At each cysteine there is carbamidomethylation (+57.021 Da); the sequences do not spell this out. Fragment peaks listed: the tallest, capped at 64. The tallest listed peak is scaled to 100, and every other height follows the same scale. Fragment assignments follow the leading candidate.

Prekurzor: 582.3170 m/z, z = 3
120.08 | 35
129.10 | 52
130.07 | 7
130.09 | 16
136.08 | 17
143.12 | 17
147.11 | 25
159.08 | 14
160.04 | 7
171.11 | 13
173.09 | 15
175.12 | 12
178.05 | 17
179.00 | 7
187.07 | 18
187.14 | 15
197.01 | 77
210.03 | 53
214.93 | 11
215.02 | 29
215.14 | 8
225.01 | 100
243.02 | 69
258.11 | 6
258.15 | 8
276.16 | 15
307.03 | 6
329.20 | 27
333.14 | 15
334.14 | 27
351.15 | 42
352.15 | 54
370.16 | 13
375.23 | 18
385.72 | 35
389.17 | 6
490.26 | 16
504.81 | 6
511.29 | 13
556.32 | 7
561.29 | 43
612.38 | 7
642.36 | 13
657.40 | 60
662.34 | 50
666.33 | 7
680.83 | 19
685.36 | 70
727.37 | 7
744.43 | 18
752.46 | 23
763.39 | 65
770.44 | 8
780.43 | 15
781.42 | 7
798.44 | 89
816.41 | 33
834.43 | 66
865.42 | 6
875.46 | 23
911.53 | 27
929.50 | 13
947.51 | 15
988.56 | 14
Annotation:
147.11,y1 +K
276.16,y2 +E
375.23,y3 +V
490.26,y4 +D
561.29,y5 +A
662.34,y6 +T
763.39,y7 +T
834.43,y8 +A
947.51,y9 +L
187.07,b2 +GE
556.32,b5 +LKQ
685.36,b6 +E
798.44,b7 +L
911.53,b8 +L
129.10,y1-18
130.09,y1-17
258.15,y2-18
816.41,y8-18
929.50,y9-18
780.43,b7-18
781.42,b7-17
159.08,a2
770.44,a7
389.17,int TTAD
Peptide: GELKQELLATTADVEK
Confidence: 0.99
Precursor mass error: +2.1 ppm
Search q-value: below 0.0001
Neutral mass: 1743.929 Da
Residues whose order the peaks leave open: G1-E2, L3-Q5

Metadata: Proteins were subjected to digestion with trypsin. Measurements were performed with Q Exactive as the instrument.